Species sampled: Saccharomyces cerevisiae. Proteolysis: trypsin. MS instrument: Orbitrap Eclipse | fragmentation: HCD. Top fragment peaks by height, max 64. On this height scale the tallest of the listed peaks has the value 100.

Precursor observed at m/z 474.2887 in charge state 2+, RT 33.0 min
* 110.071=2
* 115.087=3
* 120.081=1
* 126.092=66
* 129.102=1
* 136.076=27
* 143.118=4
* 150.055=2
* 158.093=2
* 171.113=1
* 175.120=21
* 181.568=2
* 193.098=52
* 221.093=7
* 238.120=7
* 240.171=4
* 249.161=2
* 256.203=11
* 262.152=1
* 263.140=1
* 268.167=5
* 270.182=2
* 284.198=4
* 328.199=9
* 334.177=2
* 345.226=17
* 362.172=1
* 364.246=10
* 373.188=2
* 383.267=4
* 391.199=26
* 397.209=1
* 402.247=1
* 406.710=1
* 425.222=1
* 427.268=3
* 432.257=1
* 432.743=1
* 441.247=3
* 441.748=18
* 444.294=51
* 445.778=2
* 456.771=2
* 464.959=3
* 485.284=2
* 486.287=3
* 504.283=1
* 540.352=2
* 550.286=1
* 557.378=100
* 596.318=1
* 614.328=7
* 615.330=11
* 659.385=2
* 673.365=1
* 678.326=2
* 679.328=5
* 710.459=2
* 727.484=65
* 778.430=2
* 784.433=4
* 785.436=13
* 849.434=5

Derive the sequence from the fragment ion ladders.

The 2+ precursor at m/z 474.2887 corresponds to a neutral mass of 946.563 Da.

For the y series, read from the C-terminus and start from water plus a proton (19.018):
y1 175.120: +156.102 = R
y(n) 345.226: +170.106 = possibly A + V, or G + L/I (order not shown)
y(n) 444.294: +99.068 = V
y(n) 557.378: +113.084 = L/I
y(n) 727.484: +170.106 = possibly A + V, or G + L/I (order not shown)
Gap from the last y ion to MH+: 220.09 = possibly G + Y (order not shown)

b series from the N-terminal end, starting value H+ (1.007):
b2 221.093: +220.086 = possibly G + Y (order not shown)
b(n) 391.199: +170.106 = possibly A + V, or G + L/I (order not shown)
b(n) 504.283: +113.084 = L/I
Remaining mass between the last b ion and MH+ - H2O: 425.28 = unidentified residues

Reading, N- to C-terminus: <gap 220.086><gap 170.106>LV<gap 170.106>R (unresolved stretches are given as masses). Leu and Ile weigh the same, so both are written L.

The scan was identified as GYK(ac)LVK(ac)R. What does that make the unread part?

220.086 Da is GY, whose residues add up to 220.085.
170.106 Da is K(ac), whose residues add up to 170.106.
170.106 Da is K(ac), whose residues add up to 170.106.
Peptide mass: 946.560 Da (calculated).

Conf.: strong
Interpreted peaks: {"y4": 557.378, "immonium K(ac)-NH3": 126.092, "y5": 727.484, "a2": 193.098, "y3": 444.294, "immonium Y": 136.076, "b3": 391.199, "y1": 175.120, "y2": 345.226, "internal K(ac)L-CO": 256.203, "y5(2+)": 364.246, "y2-NH3": 328.199, "b2": 221.093, "internal K(ac)L": 284.198, "internal K(ac)LV": 383.267, "immonium K(ac)": 143.118, "y3-NH3": 427.268, "internal YK(ac)": 334.177, "internal VK(ac)": 270.182, "y4-NH3": 540.352, "y5-NH3": 710.459, "b3-H2O": 373.188, "y1-NH3": 158.093, "y6(2+)": 445.778, "b4": 504.283}